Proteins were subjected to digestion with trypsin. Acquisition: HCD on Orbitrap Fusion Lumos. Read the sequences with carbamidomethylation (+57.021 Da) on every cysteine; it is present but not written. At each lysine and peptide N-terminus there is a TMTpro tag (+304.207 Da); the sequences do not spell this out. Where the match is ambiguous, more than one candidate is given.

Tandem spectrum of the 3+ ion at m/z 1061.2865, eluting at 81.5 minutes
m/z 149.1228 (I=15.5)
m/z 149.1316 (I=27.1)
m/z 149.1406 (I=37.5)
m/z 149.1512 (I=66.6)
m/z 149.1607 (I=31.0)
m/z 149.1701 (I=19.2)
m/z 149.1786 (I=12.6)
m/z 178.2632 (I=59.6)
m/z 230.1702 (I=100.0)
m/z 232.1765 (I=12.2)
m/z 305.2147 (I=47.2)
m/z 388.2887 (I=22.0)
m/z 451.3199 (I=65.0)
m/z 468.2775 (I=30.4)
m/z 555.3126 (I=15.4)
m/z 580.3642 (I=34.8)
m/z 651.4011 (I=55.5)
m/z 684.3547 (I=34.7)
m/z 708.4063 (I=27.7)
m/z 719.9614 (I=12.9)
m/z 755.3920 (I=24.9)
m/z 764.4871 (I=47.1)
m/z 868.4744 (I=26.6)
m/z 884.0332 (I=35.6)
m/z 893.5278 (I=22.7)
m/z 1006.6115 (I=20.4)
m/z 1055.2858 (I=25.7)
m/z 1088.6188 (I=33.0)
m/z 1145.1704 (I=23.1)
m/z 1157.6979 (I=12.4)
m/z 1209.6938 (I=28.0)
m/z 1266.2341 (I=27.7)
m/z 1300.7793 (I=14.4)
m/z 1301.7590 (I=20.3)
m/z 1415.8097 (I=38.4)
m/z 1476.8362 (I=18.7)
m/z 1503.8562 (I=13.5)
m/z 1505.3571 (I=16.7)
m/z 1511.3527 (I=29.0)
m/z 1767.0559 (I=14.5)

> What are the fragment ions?
305.2147 cleaved tag, 451.3199 y(1), 468.2775 b(1), 555.3126 b(2), 580.3642 y(2), 651.4011 y(3), 684.3547 b(3), 708.4063 b(7)²⁺, 719.9614 y(7)²⁺, 755.3920 b(4), 764.4871 y(4), 868.4744 b(5), 884.0332 y(10)²⁺, 893.5278 y(5), 1006.6115 y(6), 1055.2858 prec-H2O³⁺, 1088.6188 b(11)²⁺, 1145.1704 b(12)²⁺, 1157.6979 y(12)²⁺, 1209.6938 b(13)²⁺, 1266.2341 b(14)²⁺, 1300.7793 b(6), 1301.7590 b(15)²⁺, 1415.8097 b(7), 1767.0559 y(10)

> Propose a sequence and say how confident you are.
YSEALKDAQEKLELAEK
Match probability: 99%

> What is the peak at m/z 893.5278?
The ion at m/z 893.5278 is y(5), corresponding to the last 5 residues (ELAEK), charge 1+.

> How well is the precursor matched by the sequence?
Calculated m/z 1061.2869 implies an error of -0.4 ppm.

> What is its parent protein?
Tropomyosin alpha-3 chain (Tpm3, P21107), residues 61 to 77; number of other genes with the same peptide: 1.